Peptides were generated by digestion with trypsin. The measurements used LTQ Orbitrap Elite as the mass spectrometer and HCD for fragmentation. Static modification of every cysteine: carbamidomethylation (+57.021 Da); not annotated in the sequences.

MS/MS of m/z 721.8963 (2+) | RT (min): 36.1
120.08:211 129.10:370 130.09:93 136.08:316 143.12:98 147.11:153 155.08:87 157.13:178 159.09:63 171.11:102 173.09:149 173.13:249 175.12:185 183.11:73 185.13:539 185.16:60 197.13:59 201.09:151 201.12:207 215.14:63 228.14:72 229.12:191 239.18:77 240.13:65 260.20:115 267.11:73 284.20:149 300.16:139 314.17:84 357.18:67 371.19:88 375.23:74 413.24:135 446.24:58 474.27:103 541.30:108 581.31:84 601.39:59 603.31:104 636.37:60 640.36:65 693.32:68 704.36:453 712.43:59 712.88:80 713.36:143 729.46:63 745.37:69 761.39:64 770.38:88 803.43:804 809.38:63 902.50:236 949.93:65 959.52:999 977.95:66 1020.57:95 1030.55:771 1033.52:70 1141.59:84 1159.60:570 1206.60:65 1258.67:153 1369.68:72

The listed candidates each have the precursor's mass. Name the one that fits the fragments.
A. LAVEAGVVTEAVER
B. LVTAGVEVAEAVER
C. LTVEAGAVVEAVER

A
Matched b and y ions stand at 15 for A, 3 for B and 4 for C.

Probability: 99%
Annotated peaks: 143.12 -> int. AV-CO, 157.13 -> a2+, 171.11 -> int. AV, 173.09 -> int. EA-CO, 173.13 -> int. VT-CO, 175.12 -> y1+, 183.11 -> int. VT-H2O, 185.13 -> b2+, 201.09 -> int. EA, 201.12 -> int. VT, 228.14 -> int. AGV, 229.12 -> int. VE, 284.20 -> b3+, 300.16 -> int. AVE, 357.18 -> int. VEAG, 371.19 -> int. AVEA, 413.24 -> b4+, 474.27 -> y4+, 541.30 -> b6+, 603.31 -> y5+, 640.36 -> b7+, 704.36 -> y6+, 803.43 -> y7+, 902.50 -> y8+, 959.52 -> y9+, 1030.55 -> y10+, 1141.59 -> y11-H2O+, 1159.60 -> y11+, 1258.67 -> y12+